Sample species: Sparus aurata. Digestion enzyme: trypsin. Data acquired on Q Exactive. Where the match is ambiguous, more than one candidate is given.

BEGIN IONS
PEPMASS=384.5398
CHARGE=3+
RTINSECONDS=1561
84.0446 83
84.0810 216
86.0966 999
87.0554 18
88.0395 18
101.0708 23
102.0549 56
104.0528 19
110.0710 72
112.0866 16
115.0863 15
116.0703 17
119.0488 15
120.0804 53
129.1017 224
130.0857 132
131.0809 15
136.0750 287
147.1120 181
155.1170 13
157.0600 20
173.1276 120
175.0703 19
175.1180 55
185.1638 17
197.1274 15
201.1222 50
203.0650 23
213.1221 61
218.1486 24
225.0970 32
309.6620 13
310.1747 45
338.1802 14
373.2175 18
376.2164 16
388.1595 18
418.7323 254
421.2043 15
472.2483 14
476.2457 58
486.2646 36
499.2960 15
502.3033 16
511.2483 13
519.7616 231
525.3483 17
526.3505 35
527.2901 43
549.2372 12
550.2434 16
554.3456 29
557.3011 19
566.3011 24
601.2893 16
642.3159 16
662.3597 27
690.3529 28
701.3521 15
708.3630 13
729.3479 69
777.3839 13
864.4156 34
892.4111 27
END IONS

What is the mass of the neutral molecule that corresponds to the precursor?
The calculation (m/z − 1.00728) × 3 returns 1150.598 Da.

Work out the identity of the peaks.
147.1120	y1
310.1747	y2
418.7323	y6^2
476.2457	y7^2
519.7616	y8^2
201.1222	b2
129.1017	y1-H2O
130.0857	y1-NH3
421.2043	y3-NH3
550.2434	y4-NH3
511.2483	y8-NH3^2
173.1276	a2
175.0703	internal SD-CO
203.0650	internal SD
472.2483	internal SDLR
527.2901	internal LREQ
84.0446	imm. E-H2O
84.0810	imm. K-NH3
86.0966	imm. L/I
88.0395	imm. D
101.0708	imm. Q
102.0549	imm. E
112.0866	imm. R-NH3
136.0750	imm. Y

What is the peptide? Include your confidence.
- LSDLREQYK - 99%

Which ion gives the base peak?
The signal at m/z 86.0966 corresponds to imm. L/I, namely the immonium ion of leucine or isoleucine.